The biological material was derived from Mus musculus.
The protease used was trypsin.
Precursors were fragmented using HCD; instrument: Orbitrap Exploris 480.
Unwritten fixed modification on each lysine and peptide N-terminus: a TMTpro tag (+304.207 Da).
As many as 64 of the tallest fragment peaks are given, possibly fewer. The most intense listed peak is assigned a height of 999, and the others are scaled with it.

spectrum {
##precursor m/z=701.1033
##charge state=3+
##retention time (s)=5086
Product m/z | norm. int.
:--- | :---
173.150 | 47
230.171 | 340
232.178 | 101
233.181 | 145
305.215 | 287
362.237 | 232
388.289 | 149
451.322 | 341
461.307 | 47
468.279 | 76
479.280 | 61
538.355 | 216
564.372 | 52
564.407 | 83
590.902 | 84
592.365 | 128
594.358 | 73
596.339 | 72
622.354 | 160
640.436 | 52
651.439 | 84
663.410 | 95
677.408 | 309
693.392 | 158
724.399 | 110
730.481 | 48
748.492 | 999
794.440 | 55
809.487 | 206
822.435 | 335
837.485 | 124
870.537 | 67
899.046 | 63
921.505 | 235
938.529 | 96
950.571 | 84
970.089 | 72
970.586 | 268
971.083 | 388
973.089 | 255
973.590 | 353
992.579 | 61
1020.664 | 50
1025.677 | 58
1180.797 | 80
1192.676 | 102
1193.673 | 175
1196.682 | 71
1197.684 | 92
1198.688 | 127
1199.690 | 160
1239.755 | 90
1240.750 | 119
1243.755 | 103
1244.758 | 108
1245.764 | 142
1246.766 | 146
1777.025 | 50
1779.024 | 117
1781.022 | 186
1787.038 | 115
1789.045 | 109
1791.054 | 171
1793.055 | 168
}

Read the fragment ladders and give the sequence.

The precursor ion at m/z 701.1033 carries charge 3+, so its neutral mass is 2100.288 Da.

We read the y series from the C-terminus, starting from water plus a proton (19.018):
y1 451.322: +432.304 = K(+304.21)
y2 538.355: +87.033 = S
y3 651.439: +113.084 = L/I
y4 748.492: +97.053 = P
y5 1180.797: +432.305 = K(+304.21)
MH+ exceeds the last y ion by 920.50, corresponding to a gap of unknown composition

b series (read from the N-terminus; start 1.007, a proton):
b1 362.237: +361.230 = G with the terminal +304.21
b3 622.354: +260.117 = maybe L/I + M(+15.99), or P + Y; order not shown
b4 693.392: +71.038 = A
b5 822.435: +129.043 = E
b6 921.505: +99.070 = V

These singly charged ions give only part of the sequence: G[260.117 Da]AEVKPLSK. I and L are not distinguished.

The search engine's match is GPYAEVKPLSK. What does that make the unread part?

260.117: PY, 260.116 by calculation
Total: 2100.276 Da calculated, 2100.288 Da from the precursor.

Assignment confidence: 99%
Explained peaks: y1 451.322 | y2 538.355 | y3 651.439 | y4 748.492 | y5 1180.797 | y5++ 590.902 | y6++ 640.436 | y10++ 870.537 | b1 362.237 | b3 622.354 | b4 693.392 | b5 822.435 | b6 921.505 | b7++ 677.408 | y4-H2O 730.481 | a3 594.358 | a5 794.440 | int PYAEVK 992.579 | tag ion 305.215